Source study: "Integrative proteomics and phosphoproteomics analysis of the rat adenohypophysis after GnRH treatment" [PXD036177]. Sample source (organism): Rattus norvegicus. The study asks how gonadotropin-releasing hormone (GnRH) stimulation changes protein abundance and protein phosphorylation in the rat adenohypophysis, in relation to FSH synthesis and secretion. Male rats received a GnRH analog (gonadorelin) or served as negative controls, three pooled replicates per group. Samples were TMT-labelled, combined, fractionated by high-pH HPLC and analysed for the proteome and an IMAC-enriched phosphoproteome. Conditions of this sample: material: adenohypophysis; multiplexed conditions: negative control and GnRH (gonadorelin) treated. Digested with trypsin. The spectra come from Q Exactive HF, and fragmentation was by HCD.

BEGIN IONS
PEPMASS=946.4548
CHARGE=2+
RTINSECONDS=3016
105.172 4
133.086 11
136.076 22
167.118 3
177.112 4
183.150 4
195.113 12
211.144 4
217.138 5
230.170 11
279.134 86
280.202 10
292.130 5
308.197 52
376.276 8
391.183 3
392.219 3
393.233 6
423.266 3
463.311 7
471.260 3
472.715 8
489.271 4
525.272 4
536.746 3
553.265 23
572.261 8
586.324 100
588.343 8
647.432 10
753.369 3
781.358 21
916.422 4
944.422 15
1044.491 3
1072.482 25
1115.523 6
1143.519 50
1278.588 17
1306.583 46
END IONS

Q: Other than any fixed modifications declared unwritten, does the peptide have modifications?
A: Yes, this peptide carries a TMT 6/10/11-plex tag on the N-terminus and carbamidomethylation on C2.

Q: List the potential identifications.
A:
#1 (tmt)-YC(cam)PMYQAYPPLPY (confident)

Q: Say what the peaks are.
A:
- 279.134: y2
- 392.219: y3
- 489.271: y4
- 586.324: y5
- 393.233: b1
- 553.265: b2
- 781.358: b4
- 944.422: b5
- 1072.482: b6
- 1143.519: b7
- 1306.583: b8
- 471.260: y4-H2O
- 525.272: a2
- 753.369: a4
- 916.422: a5
- 1044.491: a6
- 1115.523: a7
- 1278.588: a8
- 167.118: internal-PP-CO
- 183.150: internal-PL-CO
- 195.113: internal-PP
- 211.144: internal-PL
- 292.130: internal-YQ
- 308.197: internal-PPL
- 136.076: immonium Y
- 230.170: whole tag

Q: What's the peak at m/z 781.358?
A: At m/z 781.358 the ion is b4, which denotes the first 4 residues (YCPM), charge 1+.

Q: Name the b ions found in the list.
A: b1, b2, b4, b5, b6, b7 and b8.

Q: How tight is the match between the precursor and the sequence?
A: theoretical_mz=946.4517; error=+3.3 ppm.

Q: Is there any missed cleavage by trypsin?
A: The peptide contains none.